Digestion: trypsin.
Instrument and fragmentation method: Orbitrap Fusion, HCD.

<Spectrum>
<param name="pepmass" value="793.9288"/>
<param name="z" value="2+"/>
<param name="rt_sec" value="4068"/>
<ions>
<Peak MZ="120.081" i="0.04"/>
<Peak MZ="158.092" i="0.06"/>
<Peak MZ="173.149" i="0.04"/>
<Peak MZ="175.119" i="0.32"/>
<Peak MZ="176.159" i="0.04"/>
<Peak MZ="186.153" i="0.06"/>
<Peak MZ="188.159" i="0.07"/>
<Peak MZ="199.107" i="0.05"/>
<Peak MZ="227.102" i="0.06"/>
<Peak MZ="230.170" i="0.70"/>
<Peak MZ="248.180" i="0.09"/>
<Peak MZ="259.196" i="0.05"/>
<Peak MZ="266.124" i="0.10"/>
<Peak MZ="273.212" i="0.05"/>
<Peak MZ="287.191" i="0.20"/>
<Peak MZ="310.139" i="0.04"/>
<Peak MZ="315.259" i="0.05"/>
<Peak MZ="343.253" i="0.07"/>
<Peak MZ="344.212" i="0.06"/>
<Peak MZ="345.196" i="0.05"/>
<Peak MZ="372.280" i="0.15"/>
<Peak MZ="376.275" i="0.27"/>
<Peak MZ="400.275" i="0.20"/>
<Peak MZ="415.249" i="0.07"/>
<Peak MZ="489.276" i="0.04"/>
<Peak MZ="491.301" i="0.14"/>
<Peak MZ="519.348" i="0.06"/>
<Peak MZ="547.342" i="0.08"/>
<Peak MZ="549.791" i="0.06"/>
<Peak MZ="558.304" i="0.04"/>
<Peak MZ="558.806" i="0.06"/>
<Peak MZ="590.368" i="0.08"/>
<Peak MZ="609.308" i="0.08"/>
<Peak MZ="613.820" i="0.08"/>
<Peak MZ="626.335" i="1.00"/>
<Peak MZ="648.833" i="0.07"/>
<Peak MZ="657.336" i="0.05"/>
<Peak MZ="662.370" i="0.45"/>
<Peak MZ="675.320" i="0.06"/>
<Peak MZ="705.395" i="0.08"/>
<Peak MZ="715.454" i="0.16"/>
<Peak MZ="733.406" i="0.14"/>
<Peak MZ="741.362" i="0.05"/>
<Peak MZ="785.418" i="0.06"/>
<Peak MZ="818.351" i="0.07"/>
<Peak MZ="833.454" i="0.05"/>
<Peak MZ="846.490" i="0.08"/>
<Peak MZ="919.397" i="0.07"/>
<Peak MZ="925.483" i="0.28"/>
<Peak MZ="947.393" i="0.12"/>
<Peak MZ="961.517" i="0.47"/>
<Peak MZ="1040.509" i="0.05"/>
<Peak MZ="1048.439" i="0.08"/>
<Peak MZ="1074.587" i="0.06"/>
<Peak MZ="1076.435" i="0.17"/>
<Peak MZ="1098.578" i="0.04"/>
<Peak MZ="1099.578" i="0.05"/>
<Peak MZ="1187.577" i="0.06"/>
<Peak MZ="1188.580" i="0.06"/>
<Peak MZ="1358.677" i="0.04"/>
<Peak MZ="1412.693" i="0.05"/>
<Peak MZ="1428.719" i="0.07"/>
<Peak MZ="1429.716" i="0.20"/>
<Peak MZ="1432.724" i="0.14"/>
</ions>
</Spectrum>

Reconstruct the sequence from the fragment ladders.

Precursor (2+) at m/z 793.9288: neutral mass 1585.843 Da.

Starting from water plus a proton (19.018), the y series reads from the C-terminus:
y1 175.119: +156.101 = R
y(n) 489.276: +314.157 = a gap that fits Q + W (order open)
y(n) 626.335: +137.059 = H
y(n) 741.362: +115.027 = D
y(n) 925.483: +184.121 = a gap that fits A + L/I (order open)
y(n) 1040.509: +115.026 = D
y(n) 1187.577: +147.068 = F
Subtract the last y ion from the whole peptide (MH+): 399.27 = a gap that fits A + V, or G + L/I, after taking off the terminal +229.16 (order open)

Beginning at a proton (1.007), read the b ions from the N-terminus:
b1 287.191: +286.184 = G with the terminal +229.16
b2 400.275: +113.084 = L/I
b3 547.342: +147.067 = F
b4 662.370: +115.028 = D
b5 733.406: +71.036 = A
b6 846.490: +113.084 = L/I
b7 961.517: +115.027 = D
b8 1098.578: +137.061 = H

Putting the steps together: [TMT6plex]-GLFDALDH<gap 314.157>R. This is not a full sequence. Read L as L or I.

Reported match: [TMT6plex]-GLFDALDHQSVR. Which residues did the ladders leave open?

314.157: QSV, 314.159 by calculation
Calculated mass 1585.842 Da; observed 1585.843 Da.

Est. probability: 99%
Fragment matches:
626.335 → y5+
230.170 → cleaved tag
961.517 → b7+
662.370 → b4+
175.119 → y1+
925.483 → y8+
400.275 → b2+
287.191 → b1+
372.280 → a2+
733.406 → b5+
266.124 → internal HQ
613.820 → b9++
547.342 → b3+
609.308 → y5-NH3+
846.490 → b6+
158.092 → y1-NH3+
1188.580 → y10+ 13C
785.418 → p-NH3++
1187.577 → y10+
549.791 → b8++
519.348 → a3+
259.196 → a1+
1040.509 → y9+
1099.578 → b8+ 13C
657.336 → b10++
741.362 → y6+
120.081 → imm(F)
1098.578 → b8+
489.276 → y4+